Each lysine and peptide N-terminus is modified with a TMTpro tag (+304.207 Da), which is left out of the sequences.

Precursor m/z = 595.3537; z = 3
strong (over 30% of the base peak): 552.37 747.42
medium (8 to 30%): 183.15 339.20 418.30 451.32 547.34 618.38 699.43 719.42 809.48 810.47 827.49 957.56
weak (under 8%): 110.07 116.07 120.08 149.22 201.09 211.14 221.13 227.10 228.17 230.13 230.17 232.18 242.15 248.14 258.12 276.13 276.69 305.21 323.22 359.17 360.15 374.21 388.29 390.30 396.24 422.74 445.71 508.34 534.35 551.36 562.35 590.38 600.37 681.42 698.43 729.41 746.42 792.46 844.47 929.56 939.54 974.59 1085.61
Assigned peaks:
  451.32 y1 +K
  552.37 y2 +T
  276.69 y2²⁺
  699.43 y3 +F
  827.49 y4 +Q
  418.30 b1 +I
  547.34 b2 +E
  618.38 b3 +A
  747.42 b4 +E
  844.47 b5 +P
  957.56 b6 +I
  1085.61 b7 +Q
  534.35 y2-H2O
  681.42 y3-H2O
  809.48 y4-H2O
  810.47 y4-NH3
  600.37 b3-H2O
  729.41 b4-H2O
  939.54 b6-H2O
  390.30 a1
  590.38 a3
  719.42 a4
  929.56 a6
  183.15 internal PI-CO
  201.09 internal EA
  211.14 internal PI
  227.10 internal EP
  242.15 internal IQ
  248.14 internal QF-CO
  276.13 internal QF
  339.20 internal PIQ
  120.08 imm F
  305.21 whole tag
Best candidate: IEAEPIQFTK
Confidence: firm, 99%
Error: +0.9 ppm
Explained intensity: 90%
Protein: Titin (Ttn, A2ASS6)
Residues: 9717-9726
Neutral mass: 1783.039 Da

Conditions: Sample from Mus musculus. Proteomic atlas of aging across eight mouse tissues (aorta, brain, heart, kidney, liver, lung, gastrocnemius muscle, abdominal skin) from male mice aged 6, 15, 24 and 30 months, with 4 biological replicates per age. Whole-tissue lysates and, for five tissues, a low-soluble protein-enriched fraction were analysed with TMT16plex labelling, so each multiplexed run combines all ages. Recorded for this sample: strain: C57BL/6J; genotype: wild type; mixed in run: ages 6, 15, 24 and 30 months. For digestion, trypsin was used. Mass spectrometer used: Orbitrap Fusion Lumos.